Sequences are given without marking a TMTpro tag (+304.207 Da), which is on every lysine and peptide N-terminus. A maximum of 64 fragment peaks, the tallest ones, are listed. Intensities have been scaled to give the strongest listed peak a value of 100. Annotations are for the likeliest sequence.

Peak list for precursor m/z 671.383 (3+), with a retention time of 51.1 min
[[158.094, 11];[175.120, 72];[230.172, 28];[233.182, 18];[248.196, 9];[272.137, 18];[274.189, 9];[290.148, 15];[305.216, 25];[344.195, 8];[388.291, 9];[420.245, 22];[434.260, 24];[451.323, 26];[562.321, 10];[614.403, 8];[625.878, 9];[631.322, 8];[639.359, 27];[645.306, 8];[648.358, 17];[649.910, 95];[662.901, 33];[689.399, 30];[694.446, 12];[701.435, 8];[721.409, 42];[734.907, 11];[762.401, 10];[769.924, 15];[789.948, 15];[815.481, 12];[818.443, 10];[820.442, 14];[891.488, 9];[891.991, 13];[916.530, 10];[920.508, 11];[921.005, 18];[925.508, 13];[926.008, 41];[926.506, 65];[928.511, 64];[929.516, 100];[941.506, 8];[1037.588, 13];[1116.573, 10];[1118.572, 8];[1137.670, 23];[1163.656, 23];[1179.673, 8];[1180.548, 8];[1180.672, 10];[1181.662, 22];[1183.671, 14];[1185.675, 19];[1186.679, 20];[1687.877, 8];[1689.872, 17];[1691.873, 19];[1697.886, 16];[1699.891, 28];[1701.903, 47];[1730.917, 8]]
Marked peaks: y1 = 175.120, y2 = 274.189, y7 = 689.399, y8 = 818.443, y9^2 = 625.878, y12^2 = 789.948, b1 = 434.260, b2 = 562.321, b4 = 762.401, b9^2 = 769.924, y1-NH3 = 158.094, y3-NH3 = 344.195, tag ion = 305.216
Call: EQAEKEGSALSVR
Match confidence: near certain
Next best: none
Modifications: only the fixed ones; Formula: C73[13C]14H148N20[15N]4O29; Theoretical neutral mass: 2011.1195 Da; Cleavages seen: 8 of 12; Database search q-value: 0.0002; Protein: ATP-sensitive inward rectifier potassium channel 10 (Kcnj10, Q9JM63); Location: 363-375; Residues the ladder does not order: A3-E4, G7-A9, L10-S11

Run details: The sample is from Mus musculus. Sample details: run type: fraction series; material: cerebellum; fraction: 54. Proteins were digested with trypsin. Run on Orbitrap Exploris 480, fragmented with HCD.